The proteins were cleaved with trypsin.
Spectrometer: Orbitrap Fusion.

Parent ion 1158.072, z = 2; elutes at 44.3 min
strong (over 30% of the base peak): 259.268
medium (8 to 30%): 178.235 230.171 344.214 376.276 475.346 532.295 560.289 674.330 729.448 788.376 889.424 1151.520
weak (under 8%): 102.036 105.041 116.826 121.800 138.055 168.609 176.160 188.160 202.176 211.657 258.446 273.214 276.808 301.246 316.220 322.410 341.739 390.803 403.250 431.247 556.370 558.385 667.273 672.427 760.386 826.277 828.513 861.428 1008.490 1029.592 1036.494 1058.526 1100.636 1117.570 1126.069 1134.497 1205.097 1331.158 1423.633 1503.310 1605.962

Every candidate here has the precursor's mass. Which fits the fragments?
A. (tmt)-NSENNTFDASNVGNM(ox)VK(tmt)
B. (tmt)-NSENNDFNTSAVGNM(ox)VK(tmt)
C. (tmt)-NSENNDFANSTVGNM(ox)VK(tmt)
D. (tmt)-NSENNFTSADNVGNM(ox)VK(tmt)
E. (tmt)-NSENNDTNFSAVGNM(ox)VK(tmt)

The answer is (tmt)-NSENNTFDASNVGNM(ox)VK(tmt), option A.

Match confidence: confident, 99%
Matched peaks: [(230.171, "tag ion"), (1151.520, "b8"), (729.448, "y5-CH4SO"), (376.276, "y1"), (560.289, "b3"), (788.376, "b5"), (532.295, "a3"), (344.214, "b1"), (475.346, "y2"), (889.424, "b6"), (674.330, "b4"), (1126.069, "p-CH4SO++"), (431.247, "b2"), (1100.636, "y9-CH4SO"), (1029.592, "y8-CH4SO"), (403.250, "a2"), (672.427, "y4-CH4SO"), (1036.494, "b7"), (861.428, "a6"), (558.385, "y3-CH4SO"), (1134.497, "b8-NH3"), (828.513, "y6-CH4SO"), (1423.633, "b11"), (316.220, "a1"), (760.386, "a5")]